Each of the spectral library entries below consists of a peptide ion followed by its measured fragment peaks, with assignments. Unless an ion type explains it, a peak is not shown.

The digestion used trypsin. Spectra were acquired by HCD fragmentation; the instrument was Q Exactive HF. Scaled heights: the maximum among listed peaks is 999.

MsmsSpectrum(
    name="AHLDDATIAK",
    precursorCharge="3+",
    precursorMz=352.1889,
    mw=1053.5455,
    mass_to_charge=[129.102, 130.086, 147.113, 157.133, 173.092, 181.109, 185.129, 187.144, 197.129, 200.139, 201.123, 209.104, 215.139, 218.150, 251.150, 270.110, 288.120, 322.187, 331.234, 346.183, 366.178, 432.281, 437.210, 481.205, 485.309, 552.242, 595.282, 600.337, 623.281, 715.361],
    rel=[999, 342, 554, 70, 102, 150, 66, 319, 79, 168, 89, 847, 147, 857, 84, 79, 90, 243, 329, 77, 66, 261, 153, 110, 51, 518, 81, 60, 170, 114],
    label=["y1-H2O", "y1-NH3", "y1", "internal-IA-CO", "internal-AT", "a2", "internal-IA", "internal-TI-CO", "internal-TI-H2O", "y2-H2O", "y2-NH3", "b2", "internal-TI", "y2", "internal-HL", "internal-DAT-H2O", "internal-DAT", "b3", "y3", "parent-H2O+++", "internal-HLD", "y4", "b4", "internal-HLDD", "y5-H2O", "b5", "a6", "y6-H2O", "b6", "y7-H2O"]
)
Chance of being right: 0.99